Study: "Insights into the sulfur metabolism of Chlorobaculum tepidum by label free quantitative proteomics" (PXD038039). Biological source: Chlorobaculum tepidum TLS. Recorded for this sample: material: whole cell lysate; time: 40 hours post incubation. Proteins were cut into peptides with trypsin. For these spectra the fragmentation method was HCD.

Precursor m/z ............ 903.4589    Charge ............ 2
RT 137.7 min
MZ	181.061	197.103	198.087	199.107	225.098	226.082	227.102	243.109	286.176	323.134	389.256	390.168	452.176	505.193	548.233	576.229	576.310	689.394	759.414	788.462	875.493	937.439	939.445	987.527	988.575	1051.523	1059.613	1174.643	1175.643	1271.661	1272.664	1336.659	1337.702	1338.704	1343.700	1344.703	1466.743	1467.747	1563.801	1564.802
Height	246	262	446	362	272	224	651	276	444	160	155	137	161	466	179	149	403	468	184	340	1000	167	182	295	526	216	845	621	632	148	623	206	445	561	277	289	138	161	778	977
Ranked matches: {"QNPEYDALSVISSGGIR": "99%"}
PTMs: none
Theoretical neutral mass: 1804.8955 Da
Precursor mass error: +4.3 ppm
Matched intensity: 71%
Bonds covered: 10 of 16
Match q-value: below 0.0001
Protein: Isopentenyl-diphosphate delta-isomerase (fni, Q8KFR5)
Residues: 275-291
Fragment annotation:
576.310,y6
689.394,y7
788.462,y8
875.493,y9
988.575,y10
1059.613,y11
1174.643,y12
1337.702,y13
1466.743,y14
1563.801,y15
243.109,b2
225.098,b2-H2O
226.082,b2-NH3
323.134,b3-NH3
452.176,b4-NH3
199.107,internal PE-CO
227.102,internal PE
390.168,internal PEY
505.193,internal PEYD
576.229,internal PEYDA
1175.643,y12 M+1
1338.704,y13 M+1
1467.747,y14 M+1
1564.802,y15 M+1